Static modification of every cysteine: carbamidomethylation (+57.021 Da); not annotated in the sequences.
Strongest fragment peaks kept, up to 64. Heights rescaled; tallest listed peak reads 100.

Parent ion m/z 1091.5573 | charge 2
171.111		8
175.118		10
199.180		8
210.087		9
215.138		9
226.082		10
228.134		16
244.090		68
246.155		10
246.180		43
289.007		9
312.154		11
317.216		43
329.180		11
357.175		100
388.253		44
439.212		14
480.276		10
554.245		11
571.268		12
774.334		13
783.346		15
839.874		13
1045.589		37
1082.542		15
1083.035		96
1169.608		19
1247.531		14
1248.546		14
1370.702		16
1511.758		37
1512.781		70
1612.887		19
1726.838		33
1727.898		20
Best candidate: QDIVDVAASNPDFSTLVAAVK with a sodium ion in place of a proton (+21.982 Da) (unlocalised) (90%)
Precursor neutral mass: 2181.100 Da
Fragment ions:
b3: 357.18
p-NH3^2: 1083.04
y15: 1512.78
b2: 244.09
y4: 388.25
y2: 246.18
y3: 317.22
y17: 1726.84
y11: 1169.61
y13: 1370.70
p-H2O^2: 1082.54
b12: 1247.53
b4-NH3: 439.21
b5: 571.27
b5-NH3: 554.25
a3: 329.18
b2-H2O: 226.08
internal TL: 215.14
internal VA: 171.11

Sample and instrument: Protease for the digest: trypsin. These spectra were measured on Q Exactive.